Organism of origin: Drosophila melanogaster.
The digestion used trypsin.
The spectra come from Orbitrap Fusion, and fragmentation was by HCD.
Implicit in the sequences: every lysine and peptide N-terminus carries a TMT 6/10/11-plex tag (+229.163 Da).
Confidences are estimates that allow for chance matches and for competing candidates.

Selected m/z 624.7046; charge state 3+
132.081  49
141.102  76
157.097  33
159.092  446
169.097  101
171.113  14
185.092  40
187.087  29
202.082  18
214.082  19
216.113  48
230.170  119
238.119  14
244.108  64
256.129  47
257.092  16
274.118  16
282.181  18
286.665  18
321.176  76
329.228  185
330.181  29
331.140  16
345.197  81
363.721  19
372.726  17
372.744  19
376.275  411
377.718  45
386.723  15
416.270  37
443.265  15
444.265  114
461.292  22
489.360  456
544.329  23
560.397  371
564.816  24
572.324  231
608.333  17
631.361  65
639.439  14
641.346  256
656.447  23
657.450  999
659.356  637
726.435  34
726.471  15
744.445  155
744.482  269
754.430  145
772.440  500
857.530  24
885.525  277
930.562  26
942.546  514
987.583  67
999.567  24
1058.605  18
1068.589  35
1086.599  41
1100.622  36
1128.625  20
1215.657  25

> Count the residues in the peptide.
13 amino acid residues.

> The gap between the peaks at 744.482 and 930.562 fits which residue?
The separation is 186.080, consistent with tryptophan (W) at residue mass 186.079.

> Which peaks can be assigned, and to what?
  376.275 y1
  489.360 y2
  560.397 y3
  657.450 y4
  329.228 y4^2
  744.482 y5
  372.744 y5^2
  930.562 y6
  987.583 y7
  345.197 b1
  444.265 b2
  572.324 b3
  659.356 b4
  772.440 b5
  885.525 b6
  942.546 b7
  1128.625 b8
  1215.657 b9
  639.439 y4-H2O
  726.471 y5-H2O
  641.346 b4-H2O
  754.430 b5-H2O
  416.270 a2
  544.329 a3
  631.361 a4
  744.445 a5
  857.530 a6
  141.102 internal-PA-CO
  157.097 internal-SP-CO
  169.097 internal-PA
  171.113 internal-LG
  185.092 internal-SP
  216.113 internal-GW-CO
  238.119 internal-SPA-H2O
  244.108 internal-GW
  256.129 internal-SPA
  274.118 internal-WS
  282.181 internal-PAL
  331.140 internal-GWS
  159.092 imm. W
  230.170 cleaved tag

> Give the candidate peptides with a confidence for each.
  DVQSILGWSPALK, 0.99